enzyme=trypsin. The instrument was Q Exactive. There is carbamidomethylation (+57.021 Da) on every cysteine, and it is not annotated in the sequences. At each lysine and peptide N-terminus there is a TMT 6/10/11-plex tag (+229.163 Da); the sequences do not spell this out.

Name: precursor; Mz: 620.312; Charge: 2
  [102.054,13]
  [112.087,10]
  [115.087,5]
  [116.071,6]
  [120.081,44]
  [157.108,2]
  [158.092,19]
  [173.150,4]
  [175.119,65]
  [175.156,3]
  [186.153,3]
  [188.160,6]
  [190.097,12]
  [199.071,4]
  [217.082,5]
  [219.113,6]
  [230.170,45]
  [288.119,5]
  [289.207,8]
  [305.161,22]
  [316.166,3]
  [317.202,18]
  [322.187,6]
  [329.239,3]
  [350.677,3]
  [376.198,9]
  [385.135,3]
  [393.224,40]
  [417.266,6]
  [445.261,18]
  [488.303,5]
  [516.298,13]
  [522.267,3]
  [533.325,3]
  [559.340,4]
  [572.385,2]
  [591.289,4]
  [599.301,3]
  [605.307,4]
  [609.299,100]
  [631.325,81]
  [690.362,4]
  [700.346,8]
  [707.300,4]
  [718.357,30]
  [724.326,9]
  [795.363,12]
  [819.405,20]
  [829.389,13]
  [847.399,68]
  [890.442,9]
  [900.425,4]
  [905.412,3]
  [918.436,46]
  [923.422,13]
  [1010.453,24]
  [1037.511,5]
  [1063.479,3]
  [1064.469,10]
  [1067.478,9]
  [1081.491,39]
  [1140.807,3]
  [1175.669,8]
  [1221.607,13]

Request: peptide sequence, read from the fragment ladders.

Precursor m/z 620.312 at 2+ works out to 1238.609 Da neutral mass.

y series, reading in from the C-terminus, initial value water plus a proton (19.018):
y1 175.119: +156.101 = R
y2 322.187: +147.068 = F
y3 393.224: +71.037 = A
y4 522.267: +129.043 = E
y5 609.299: +87.032 = S
y6 724.326: +115.027 = D
y7 795.363: +71.037 = A
y8 923.422: +128.059 = Q
Step from the last y ion to MH+: 316.19 = S with the terminal +229.16

b series, read from the N-terminus, starting from a proton (1.007):
b1 317.202: +316.195 = S with the terminal +229.16
b2 445.261: +128.059 = Q
b3 516.298: +71.037 = A
b4 631.325: +115.027 = D
b5 718.357: +87.032 = S
b6 847.399: +129.042 = E
b7 918.436: +71.037 = A
Delta (MH+ - H2O - last b): 303.17 = a mass that would fit F + R

Matched peptide: SQADSEAFR. Calculated mass: 1238.609 Da.

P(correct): 99%
Peak identities: 102.054 [imm E], 112.087 [imm R-NH3], 120.081 [imm F], 157.108 [y1-H2O], 158.092 [y1-NH3], 175.119 [y1], 199.071 [int SE-H2O], 217.082 [int SE], 219.113 [int AF], 230.170 [cleaved tag], 288.119 [int SEA], 289.207 [a1], 305.161 [y2-NH3], 317.202 [b1], 322.187 [y2], 376.198 [y3-NH3], 393.224 [y3], 417.266 [a2], 445.261 [b2], 488.303 [a3], 516.298 [b3], 522.267 [y4], 591.289 [y5-H2O], 609.299 [y5], 631.325 [b4], 690.362 [a5], 700.346 [b5-H2O], 707.300 [y6-NH3], 718.357 [b5], 724.326 [y6], 795.363 [y7], 819.405 [a6], 829.389 [b6-H2O], 847.399 [b6], 890.442 [a7], 900.425 [b7-H2O], 905.412 [y8-H2O], 918.436 [b7], 923.422 [y8]